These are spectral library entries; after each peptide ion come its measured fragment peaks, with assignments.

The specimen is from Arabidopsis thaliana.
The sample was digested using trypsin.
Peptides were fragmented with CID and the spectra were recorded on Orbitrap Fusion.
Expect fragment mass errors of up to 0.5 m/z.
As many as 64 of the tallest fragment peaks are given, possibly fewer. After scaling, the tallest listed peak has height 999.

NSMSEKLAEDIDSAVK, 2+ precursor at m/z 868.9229
404.19 285 y4
594.72 274 y11²⁺
632.37 282 y6
660.31 248 b6-NH3
737.53 320
747.49 599 y7
751.95 254
768.37 248 y14²⁺
772.83 274
781.40 250
783.22 222
790.39 739 b7
798.14 301
804.97 338
811.72 417
812.15 927 y15²⁺
812.59 283
813.36 254
814.35 417
815.35 620
816.16 337
816.70 373
820.07 628
831.15 509
832.96 462
833.33 242
833.72 968
834.09 889
835.42 317
836.92 235
838.01 801
838.49 285
839.27 434
841.68 356
842.34 288
842.81 753
847.42 368
848.01 330
850.38 220
850.85 564
851.22 651
851.62 311
852.12 428
855.94 344
856.38 229
857.09 561
858.82 310
859.48 262
860.00 998 precursor-H2O²⁺
860.50 815
860.87 390
894.41 246
894.92 317
895.42 503
947.48 999 y9
987.96 243
990.38 256 b9
1060.51 959 y10
1061.61 280 y10 M+1
1074.60 246
1105.59 418 b10
1118.56 246
1188.71 293 y11
1333.62 240 b12
Certainty: confident

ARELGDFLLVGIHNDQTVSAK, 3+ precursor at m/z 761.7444
500.19 153
585.28 104 y11²⁺
586.14 142
589.33 218
634.70 112
647.85 103
680.02 153
699.92 118
703.46 156
705.25 205
708.94 111
711.34 149
711.76 142
716.85 150
719.40 140
723.74 152
724.44 103
726.33 325
726.63 259
727.00 544
727.45 441
729.11 169
730.74 117
735.21 233
735.72 132
736.06 179
741.17 148
741.74 110
743.77 369
744.36 169
744.80 235
745.40 127
746.50 229
747.46 273
748.33 138
748.83 180
749.49 999
750.05 226
750.59 531
752.34 162
752.75 236
753.31 256
826.38 111
862.49 370 y8
872.28 111
902.39 167
903.46 160
906.88 123
935.60 104
940.95 130
990.50 113
999.53 294 y9
1000.65 140 y9 M+1
1015.63 272 b9
1016.73 112 b9 M+1
1029.53 341
1060.54 115
1071.56 175
1072.02 208
1072.43 220
1115.65 122
1170.78 146
1171.71 180 b11
1172.58 116 b11 M+1
Certainty: confident

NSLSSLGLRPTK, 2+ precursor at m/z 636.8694
315.18 15
345.28 20 y3
485.17 22
500.21 14
501.43 18
521.94 31
522.92 62
529.30 42
530.35 40
536.41 32 y10²⁺
536.74 18
537.21 16
543.84 23
560.43 26
562.68 15
566.53 19
570.82 19
573.22 26
579.26 20
579.65 27
579.96 23 y11²⁺
580.34 21
583.35 88
583.76 95
584.30 213 b6-H2O
584.83 43
600.81 17
601.23 63
602.09 999 b6
604.75 19
605.84 24
606.26 23
606.71 16
607.29 21
614.44 34 y5
616.66 18
617.99 33
618.60 116
618.95 52
619.32 52
619.76 17
620.13 15
621.75 18
622.99 15
624.23 18
624.73 18
626.62 40
627.20 21
627.74 90 precursor-H2O²⁺
628.26 168
628.86 29
630.15 29
658.32 21
659.46 16
671.45 56 y6
672.37 14 y6 M+1
784.45 25 y7
787.27 35
788.43 30
886.50 32
887.53 19
928.50 36 b9
958.51 23 y9
1071.66 23 y10
Certainty: confident